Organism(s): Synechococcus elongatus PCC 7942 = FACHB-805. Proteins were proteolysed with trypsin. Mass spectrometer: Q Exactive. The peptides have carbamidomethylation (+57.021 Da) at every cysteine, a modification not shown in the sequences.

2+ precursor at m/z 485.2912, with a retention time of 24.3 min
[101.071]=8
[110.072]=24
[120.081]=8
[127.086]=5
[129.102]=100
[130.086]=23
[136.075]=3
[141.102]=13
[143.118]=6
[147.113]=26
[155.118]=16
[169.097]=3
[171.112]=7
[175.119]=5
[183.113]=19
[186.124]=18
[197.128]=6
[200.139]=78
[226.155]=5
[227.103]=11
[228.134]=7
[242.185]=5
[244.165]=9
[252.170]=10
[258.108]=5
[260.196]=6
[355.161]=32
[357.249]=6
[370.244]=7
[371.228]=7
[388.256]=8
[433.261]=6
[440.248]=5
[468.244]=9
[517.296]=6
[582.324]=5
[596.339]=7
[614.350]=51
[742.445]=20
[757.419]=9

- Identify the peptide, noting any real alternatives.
  NIKPEQLK
Posterior probability: 0.99

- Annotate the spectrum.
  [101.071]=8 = immonium Q
[110.072]=24 = ?
[120.081]=8 = ?
[127.086]=5 = ?
[129.102]=100 = y1-H2O
[130.086]=23 = y1-NH3
[136.075]=3 = ?
[141.102]=13 = ?
[143.118]=6 = ?
[147.113]=26 = y1
[155.118]=16 = ?
[169.097]=3 = ?
[171.112]=7 = ?
[175.119]=5 = ?
[183.113]=19 = ?
[186.124]=18 = ?
[197.128]=6 = ?
[200.139]=78 = a2
[226.155]=5 = KP internal
[227.103]=11 = PE internal
[228.134]=7 = b2
[242.185]=5 = y2-H2O
[244.165]=9 = ?
[252.170]=10 = ?
[258.108]=5 = EQ internal
[260.196]=6 = y2
[355.161]=32 = PEQ internal
[357.249]=6 = ?
[370.244]=7 = y3-H2O
[371.228]=7 = y3-NH3
[388.256]=8 = y3
[433.261]=6 = ?
[440.248]=5 = ?
[468.244]=9 = PEQL internal
[517.296]=6 = y4
[582.324]=5 = b5
[596.339]=7 = y5-H2O
[614.350]=51 = y5
[742.445]=20 = y6
[757.419]=9 = ?

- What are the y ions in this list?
  y1, y2, y3, y4, y5 and y6.